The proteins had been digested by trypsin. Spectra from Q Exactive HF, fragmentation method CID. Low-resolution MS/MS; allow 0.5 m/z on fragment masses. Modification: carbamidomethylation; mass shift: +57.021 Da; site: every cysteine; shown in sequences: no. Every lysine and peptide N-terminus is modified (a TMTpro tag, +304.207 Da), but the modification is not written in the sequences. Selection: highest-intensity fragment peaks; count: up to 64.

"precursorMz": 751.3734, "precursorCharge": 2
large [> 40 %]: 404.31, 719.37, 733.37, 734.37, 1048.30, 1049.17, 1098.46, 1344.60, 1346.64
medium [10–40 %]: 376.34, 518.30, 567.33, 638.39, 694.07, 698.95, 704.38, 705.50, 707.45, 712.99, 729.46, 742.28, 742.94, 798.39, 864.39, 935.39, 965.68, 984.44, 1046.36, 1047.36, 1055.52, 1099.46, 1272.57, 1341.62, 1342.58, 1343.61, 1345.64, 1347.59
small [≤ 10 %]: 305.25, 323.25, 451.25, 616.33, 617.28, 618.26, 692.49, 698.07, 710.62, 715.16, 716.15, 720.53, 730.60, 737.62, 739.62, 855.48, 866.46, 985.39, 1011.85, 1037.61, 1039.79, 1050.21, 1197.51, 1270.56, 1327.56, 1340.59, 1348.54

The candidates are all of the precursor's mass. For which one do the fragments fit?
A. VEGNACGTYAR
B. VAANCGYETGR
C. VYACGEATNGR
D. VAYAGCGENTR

C, sequence VYACGEATNGR. The b and y ions that match come to 7 for A, 4 for B, 14 for C and 5 for D.

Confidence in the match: almost certain, 99%
What each peak is:
y(5): 518.30
y(7): 704.38
y(8): 864.39
y(9): 935.39
y(10): 1098.46
b(1): 404.31
b(2): 567.33
b(3): 638.39
b(4): 798.39
b(5): 855.48
b(6): 984.44
b(7): 1055.52
b(9): 1270.56
b(10): 1327.56
b(7)-18: 1037.61
a(1): 376.34
precursor-18^2: 742.28
b(6) iso1: 985.39
y(10) iso1: 1099.46